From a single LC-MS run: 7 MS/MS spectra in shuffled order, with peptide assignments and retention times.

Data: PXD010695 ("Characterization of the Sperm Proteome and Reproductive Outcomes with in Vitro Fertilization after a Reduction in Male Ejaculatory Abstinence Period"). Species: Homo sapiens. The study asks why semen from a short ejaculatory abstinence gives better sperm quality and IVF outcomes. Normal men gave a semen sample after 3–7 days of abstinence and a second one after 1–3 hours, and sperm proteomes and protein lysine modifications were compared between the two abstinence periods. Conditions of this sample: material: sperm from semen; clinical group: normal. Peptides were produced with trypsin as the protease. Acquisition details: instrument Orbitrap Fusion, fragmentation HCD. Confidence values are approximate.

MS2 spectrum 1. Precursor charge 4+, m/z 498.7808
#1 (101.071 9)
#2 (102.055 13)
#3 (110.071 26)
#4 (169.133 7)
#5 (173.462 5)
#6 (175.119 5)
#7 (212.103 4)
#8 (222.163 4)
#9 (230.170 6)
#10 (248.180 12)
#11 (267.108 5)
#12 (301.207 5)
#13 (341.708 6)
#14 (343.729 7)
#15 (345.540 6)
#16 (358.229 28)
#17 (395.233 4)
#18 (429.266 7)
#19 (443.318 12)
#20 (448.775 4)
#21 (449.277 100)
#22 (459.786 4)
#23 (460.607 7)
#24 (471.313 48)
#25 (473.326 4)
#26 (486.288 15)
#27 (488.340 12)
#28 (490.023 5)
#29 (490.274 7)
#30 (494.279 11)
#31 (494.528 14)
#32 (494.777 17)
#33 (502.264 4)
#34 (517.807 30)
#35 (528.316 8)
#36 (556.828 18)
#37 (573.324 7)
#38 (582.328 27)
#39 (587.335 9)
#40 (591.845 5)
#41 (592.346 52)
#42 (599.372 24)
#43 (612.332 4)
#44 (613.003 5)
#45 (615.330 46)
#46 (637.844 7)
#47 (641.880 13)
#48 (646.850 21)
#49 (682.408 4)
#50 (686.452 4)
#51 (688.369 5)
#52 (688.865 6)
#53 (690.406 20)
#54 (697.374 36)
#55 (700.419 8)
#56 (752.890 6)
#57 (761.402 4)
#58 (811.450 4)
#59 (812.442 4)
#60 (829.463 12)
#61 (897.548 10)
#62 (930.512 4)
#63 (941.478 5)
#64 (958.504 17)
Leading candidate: [TMT6plex]-AGIQTEEHPNPGK[TMT6plex]R [firm, 99%]
Peak labels: 175.12 [y1]; 686.45 [y4]; 343.73 [y4^2]; 897.55 [y6]; 449.28 [y6^2]; 517.81 [y7^2]; 345.54 [y7^3]; 582.33 [y8^2]; 646.85 [y9^2]; 697.37 [y10^2]; 761.40 [y11^2]; 301.21 [b1]; 358.23 [b2]; 471.31 [b3]; 599.37 [b4]; 700.42 [b5]; 829.46 [b6]; 958.50 [b7]; 573.32 [y8-18^2]; 637.84 [y9-18^2]; 688.37 [y10-18^2]; 688.87 [y10-17^2]; 752.89 [y11-17^2]; 682.41 [b5-18]; 811.45 [b6-18]; 812.44 [b6-17]; 941.48 [b7-17]; 443.32 [a3]; 930.51 [a7]; 494.28 [precursor-18^4]; 494.53 [precursor-17^4]; 212.10 [internal PN]; 267.11 [internal EH]; 101.07 [Q immonium]; 102.06 [E immonium]; 110.07 [H immonium]; 230.17 [cleaved tag]; 494.78 [precursor-17^4+i]
tR = 11.6 min

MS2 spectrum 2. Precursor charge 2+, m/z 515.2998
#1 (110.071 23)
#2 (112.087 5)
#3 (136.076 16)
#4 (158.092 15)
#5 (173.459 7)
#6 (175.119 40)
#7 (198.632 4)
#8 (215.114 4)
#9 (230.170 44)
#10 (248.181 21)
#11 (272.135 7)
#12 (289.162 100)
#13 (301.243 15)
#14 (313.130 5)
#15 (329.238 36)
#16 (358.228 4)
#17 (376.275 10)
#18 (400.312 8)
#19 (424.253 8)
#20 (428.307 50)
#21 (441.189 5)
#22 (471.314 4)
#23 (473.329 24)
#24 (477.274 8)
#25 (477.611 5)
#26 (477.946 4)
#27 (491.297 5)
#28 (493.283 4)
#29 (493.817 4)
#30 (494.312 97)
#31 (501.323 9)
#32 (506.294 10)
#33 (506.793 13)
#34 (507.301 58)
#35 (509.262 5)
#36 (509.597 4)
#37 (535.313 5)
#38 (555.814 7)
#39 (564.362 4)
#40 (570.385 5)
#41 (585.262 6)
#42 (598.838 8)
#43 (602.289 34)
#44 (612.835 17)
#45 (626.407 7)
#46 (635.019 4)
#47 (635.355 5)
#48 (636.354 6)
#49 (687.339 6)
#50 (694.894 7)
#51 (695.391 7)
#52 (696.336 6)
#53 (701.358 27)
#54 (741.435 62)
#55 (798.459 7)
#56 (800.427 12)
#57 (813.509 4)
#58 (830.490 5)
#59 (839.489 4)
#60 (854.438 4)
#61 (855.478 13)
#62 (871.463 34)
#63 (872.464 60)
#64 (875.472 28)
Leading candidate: [TMT6plex]-VVPTDGGR [good, 95%]
Peak labels: 175.12 [y1]; 289.16 [y3]; 602.29 [y6]; 701.36 [y7]; 329.24 [b1]; 428.31 [b2]; 626.41 [b4]; 741.44 [b5]; 798.46 [b6]; 855.48 [b7]; 158.09 [y1-17]; 215.11 [y2-17]; 272.14 [y3-17]; 585.26 [y6-17]; 301.24 [a1]; 400.31 [a2]; 506.29 [precursor-18^2]; 112.09 [R-17 immonium]; 230.17 [cleaved tag]
tR = 13.5 min

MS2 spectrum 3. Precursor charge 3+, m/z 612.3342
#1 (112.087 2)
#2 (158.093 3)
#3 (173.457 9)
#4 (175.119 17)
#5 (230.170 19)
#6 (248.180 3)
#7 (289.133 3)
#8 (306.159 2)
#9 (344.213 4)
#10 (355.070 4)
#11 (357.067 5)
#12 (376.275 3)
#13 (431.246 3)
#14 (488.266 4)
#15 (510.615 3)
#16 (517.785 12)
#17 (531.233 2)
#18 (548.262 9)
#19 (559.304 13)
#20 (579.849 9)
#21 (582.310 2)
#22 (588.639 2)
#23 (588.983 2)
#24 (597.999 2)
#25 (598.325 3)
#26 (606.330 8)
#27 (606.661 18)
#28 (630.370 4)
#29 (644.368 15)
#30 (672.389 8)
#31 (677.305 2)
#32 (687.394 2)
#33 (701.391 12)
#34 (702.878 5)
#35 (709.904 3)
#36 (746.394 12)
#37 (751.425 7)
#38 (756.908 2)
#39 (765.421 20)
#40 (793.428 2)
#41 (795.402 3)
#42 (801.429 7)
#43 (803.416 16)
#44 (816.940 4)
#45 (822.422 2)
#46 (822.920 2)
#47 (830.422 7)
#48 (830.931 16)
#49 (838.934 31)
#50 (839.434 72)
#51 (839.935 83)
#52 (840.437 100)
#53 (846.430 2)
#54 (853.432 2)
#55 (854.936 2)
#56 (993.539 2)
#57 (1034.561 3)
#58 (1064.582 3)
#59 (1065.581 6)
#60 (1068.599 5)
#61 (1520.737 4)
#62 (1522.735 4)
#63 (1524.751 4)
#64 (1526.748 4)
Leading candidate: [TMT6plex]-NSGALEK[TMT6plex]ENQMR [firm, 99%]
Peak labels: 175.12 [y1]; 306.16 [y2]; 548.26 [y4]; 677.31 [y5]; 1034.56 [y6]; 517.79 [y6^2]; 582.31 [y7^2]; 702.88 [y10^2]; 746.39 [y11^2]; 344.21 [b1]; 431.25 [b2]; 488.27 [b3]; 559.30 [b4]; 672.39 [b5]; 801.43 [b6]; 579.85 [b7^2]; 644.37 [b8^2]; 701.39 [b9^2]; 765.42 [b10^2]; 158.09 [y1-17]; 289.13 [y2-17]; 531.23 [y4-17]; 756.91 [b10-17^2]; 822.42 [b11-17^2]; 606.33 [precursor-18^3]; 606.66 [precursor-17^3]; 112.09 [R-17 immonium]; 230.17 [cleaved tag]; 822.92 [b11-17^2+i]
tR = 14.8 min

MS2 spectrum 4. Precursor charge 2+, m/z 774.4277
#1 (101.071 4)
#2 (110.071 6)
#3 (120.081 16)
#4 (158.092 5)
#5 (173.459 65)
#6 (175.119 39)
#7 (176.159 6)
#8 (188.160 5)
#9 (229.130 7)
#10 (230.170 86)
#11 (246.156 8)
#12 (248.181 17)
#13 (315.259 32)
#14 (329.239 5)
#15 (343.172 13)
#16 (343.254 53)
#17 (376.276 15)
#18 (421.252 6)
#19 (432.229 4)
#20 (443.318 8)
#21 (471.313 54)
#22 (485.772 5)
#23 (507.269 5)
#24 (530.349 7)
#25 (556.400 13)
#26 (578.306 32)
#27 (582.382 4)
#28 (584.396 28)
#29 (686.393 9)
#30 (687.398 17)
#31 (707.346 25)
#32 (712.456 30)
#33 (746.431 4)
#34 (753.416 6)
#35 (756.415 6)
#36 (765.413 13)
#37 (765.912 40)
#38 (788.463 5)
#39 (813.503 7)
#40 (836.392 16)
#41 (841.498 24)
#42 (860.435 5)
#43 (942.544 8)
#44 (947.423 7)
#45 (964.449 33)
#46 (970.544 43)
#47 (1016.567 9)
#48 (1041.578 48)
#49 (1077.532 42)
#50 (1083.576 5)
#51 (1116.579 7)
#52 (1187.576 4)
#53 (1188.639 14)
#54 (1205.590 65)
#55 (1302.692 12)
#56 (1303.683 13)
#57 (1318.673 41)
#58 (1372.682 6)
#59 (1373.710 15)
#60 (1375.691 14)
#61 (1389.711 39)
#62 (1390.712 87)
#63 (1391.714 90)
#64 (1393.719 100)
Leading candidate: [TMT6plex]-LQIQEEAFNAR [firm, 99%]
Peak labels: 175.12 [y1]; 246.16 [y2]; 507.27 [y4]; 578.31 [y5]; 707.35 [y6]; 836.39 [y7]; 964.45 [y8]; 1077.53 [y9]; 1205.59 [y10]; 343.25 [b1]; 471.31 [b2]; 584.40 [b3]; 712.46 [b4]; 841.50 [b5]; 970.54 [b6]; 1041.58 [b7]; 1188.64 [b8]; 1302.69 [b9]; 158.09 [y1-17]; 229.13 [y2-17]; 343.17 [y3-17]; 947.42 [y8-17]; 1187.58 [y10-18]; 315.26 [a1]; 443.32 [a2]; 556.40 [a3]; 813.50 [a5]; 942.54 [a6]; 765.41 [precursor-18^2]; 765.91 [precursor-17^2]; 101.07 [Q immonium]; 120.08 [F immonium]; 230.17 [cleaved tag]
tR = 24.2 min

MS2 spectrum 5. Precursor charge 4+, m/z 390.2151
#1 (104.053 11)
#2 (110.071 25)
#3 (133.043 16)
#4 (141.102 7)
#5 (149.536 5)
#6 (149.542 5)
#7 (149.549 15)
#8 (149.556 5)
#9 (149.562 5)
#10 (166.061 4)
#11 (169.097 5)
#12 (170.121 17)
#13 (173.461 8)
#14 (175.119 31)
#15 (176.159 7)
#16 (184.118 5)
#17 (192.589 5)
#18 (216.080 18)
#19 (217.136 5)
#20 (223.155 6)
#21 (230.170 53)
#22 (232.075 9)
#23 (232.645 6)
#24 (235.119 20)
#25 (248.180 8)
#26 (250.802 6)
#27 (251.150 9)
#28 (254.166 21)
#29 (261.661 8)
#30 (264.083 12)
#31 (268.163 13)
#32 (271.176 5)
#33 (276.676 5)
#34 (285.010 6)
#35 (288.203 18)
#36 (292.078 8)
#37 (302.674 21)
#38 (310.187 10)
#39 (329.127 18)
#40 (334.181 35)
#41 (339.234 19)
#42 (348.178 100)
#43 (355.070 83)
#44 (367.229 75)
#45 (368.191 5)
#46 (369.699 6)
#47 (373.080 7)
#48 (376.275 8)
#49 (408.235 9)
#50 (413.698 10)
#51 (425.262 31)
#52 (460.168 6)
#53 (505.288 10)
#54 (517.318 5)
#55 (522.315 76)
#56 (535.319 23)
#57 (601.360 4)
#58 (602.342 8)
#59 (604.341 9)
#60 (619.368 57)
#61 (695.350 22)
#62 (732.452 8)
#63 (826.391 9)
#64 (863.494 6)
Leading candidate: [TMT6plex]-HPAC[Carbamidomethyl]MLPPHLR [firm, 99%]
Peak labels: 175.12 [y1]; 288.20 [y2]; 425.26 [y3]; 522.32 [y4]; 261.66 [y4^2]; 619.37 [y5]; 310.19 [y5^2]; 732.45 [y6]; 863.49 [y7]; 367.23 [b1]; 184.12 [b1^2]; 232.65 [b2^2]; 535.32 [b3]; 268.16 [b3^2]; 695.35 [b4]; 348.18 [b4^2]; 826.39 [b5]; 413.70 [b5^2]; 271.18 [y2-17]; 408.24 [y3-17]; 505.29 [y4-17]; 602.34 [y5-17]; 339.23 [a1]; 141.10 [internal PA-28]; 169.10 [internal PA]; 223.16 [internal HL-28]; 232.08 [internal AC[Carbamidomethyl]]; 235.12 [internal PH]; 251.15 [internal HL]; 264.08 [internal C[Carbamidomethyl]M-28]; 292.08 [internal C[Carbamidomethyl]M]; 329.13 [internal PAC[Carbamidomethyl]]; 460.17 [internal PAC[Carbamidomethyl]M]; 104.05 [M immonium]; 110.07 [H immonium]; 133.04 [C(cam) immonium]; 230.17 [cleaved tag]
tR = 16.2 min

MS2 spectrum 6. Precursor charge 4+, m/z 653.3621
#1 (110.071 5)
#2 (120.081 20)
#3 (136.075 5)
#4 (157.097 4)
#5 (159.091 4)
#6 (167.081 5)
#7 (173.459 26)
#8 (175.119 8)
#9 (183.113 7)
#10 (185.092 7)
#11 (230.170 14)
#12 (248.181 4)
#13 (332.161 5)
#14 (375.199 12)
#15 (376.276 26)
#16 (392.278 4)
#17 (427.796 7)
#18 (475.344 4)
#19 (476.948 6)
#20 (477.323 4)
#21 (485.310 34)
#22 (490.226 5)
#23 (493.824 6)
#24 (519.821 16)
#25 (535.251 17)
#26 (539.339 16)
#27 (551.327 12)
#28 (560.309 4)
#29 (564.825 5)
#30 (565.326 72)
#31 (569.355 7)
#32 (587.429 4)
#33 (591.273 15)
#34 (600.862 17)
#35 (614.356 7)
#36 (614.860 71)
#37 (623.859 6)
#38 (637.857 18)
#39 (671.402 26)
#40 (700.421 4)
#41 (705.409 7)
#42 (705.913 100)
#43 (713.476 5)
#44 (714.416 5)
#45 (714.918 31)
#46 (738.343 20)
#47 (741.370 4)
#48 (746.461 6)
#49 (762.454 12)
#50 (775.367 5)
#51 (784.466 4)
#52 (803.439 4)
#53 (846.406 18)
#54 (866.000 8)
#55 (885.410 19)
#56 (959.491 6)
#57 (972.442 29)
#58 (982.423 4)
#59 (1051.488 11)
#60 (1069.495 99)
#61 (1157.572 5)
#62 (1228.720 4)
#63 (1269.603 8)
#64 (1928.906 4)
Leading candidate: [TMT6plex]-K[TMT6plex]PVADC[Carbamidomethyl]VISIPSFFTDAER [good, 90%]
Peak labels: 175.12 [y1]; 375.20 [y3]; 490.23 [y4]; 591.27 [y5]; 738.34 [y6]; 885.41 [y7]; 972.44 [y8]; 1069.50 [y9]; 535.25 [y9^2]; 1269.60 [y11]; 587.43 [b1]; 392.28 [b3^2]; 427.80 [b4^2]; 485.31 [b5^2]; 565.33 [b6^2]; 1228.72 [b7]; 614.86 [b7^2]; 671.40 [b8^2]; 714.92 [b9^2]; 1051.49 [y9-18]; 705.91 [b9-18^2]; 762.45 [b10-18^2]; 157.10 [internal PS-28]; 167.08 [internal PS-18]; 185.09 [internal PS]; 332.16 [internal PSF]; 120.08 [F immonium]; 230.17 [cleaved tag]
tR = 32.8 min

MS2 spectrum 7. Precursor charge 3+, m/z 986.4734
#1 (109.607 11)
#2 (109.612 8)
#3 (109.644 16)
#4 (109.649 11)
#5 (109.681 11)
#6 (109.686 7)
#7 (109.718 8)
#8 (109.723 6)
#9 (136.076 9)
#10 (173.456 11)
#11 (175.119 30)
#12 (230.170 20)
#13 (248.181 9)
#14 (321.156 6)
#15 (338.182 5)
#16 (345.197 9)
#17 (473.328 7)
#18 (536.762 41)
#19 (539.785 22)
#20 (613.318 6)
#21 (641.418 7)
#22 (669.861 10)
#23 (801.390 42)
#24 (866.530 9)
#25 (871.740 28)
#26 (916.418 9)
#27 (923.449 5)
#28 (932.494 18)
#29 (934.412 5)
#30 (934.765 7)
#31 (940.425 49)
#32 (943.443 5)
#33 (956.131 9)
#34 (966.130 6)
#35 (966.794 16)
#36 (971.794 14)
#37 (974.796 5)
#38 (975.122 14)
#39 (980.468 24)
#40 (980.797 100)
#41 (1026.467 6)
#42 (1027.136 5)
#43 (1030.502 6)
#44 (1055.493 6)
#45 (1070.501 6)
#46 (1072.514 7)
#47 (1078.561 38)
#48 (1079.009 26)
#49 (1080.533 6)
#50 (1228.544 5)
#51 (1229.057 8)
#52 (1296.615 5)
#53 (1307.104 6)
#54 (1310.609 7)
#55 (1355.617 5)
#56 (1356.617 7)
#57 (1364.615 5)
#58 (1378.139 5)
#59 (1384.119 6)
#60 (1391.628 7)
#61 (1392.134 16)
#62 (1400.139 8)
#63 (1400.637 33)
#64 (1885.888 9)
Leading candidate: [TMT6plex]-DK[TMT6plex]C[Carbamidomethyl]TDFLC[Carbamidomethyl]SNADRDQATYYR [firm, 99%]
Peak labels: 175.12 [y1]; 338.18 [y2]; 801.39 [y6]; 916.42 [y7]; 1072.51 [y8]; 536.76 [y8^2]; 940.43 [y15^2]; 1307.10 [y19^2]; 871.74 [y19^3]; 345.20 [b1]; 1078.56 [b5]; 539.79 [b5^2]; 613.32 [b6^2]; 669.86 [b7^2]; 1885.89 [b12]; 943.44 [b12^2]; 1079.01 [b14^2]; 1310.61 [b18^2]; 1392.13 [b19^2]; 321.16 [y2-17]; 1055.49 [y8-17]; 1070.50 [b14-17^2]; 980.47 [precursor-18^3]; 980.80 [precursor-17^3]; 136.08 [Y immonium]; 230.17 [cleaved tag]
tR = 21.0 min